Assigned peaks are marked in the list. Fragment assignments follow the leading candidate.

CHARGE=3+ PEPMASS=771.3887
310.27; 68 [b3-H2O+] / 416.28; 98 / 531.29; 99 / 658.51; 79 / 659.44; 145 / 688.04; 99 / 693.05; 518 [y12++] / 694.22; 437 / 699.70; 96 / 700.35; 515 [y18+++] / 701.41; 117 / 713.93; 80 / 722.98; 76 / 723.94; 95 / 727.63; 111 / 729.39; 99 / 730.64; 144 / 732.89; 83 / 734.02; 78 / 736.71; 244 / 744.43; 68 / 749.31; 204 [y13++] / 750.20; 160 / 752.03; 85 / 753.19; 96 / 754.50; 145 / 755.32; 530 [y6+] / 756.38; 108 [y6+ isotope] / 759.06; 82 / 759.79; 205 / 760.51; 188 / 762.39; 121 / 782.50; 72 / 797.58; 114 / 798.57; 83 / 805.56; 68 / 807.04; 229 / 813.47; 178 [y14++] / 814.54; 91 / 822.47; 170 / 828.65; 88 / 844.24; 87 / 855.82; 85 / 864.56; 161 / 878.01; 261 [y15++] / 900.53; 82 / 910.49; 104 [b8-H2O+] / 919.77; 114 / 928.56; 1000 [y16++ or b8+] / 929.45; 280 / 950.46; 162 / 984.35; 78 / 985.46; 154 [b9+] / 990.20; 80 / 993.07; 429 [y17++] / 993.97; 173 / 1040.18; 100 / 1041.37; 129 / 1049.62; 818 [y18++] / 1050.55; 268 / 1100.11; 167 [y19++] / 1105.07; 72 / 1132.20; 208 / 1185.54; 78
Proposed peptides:
1. ITLETEQLGAQIMEDLHSQR - 0.90
Elemental formula: C97H162N28O35S
Theoretical neutral mass: 2311.1478 Da
Precursor mass error: -1.5 ppm
Explained intensity: 44%
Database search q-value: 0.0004
Order not shown by the fragments: E4-T5, A10-E14, D15-R20

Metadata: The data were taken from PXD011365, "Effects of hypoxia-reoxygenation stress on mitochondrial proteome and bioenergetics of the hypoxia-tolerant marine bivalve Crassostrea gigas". Source species: Magallana gigas. The sample: material: gill mitochondria; extract: phosphoprotein-enriched mitochondrial proteins. The proteins had been digested by trypsin. The fragment scans are low resolution (about ±0.5 m/z).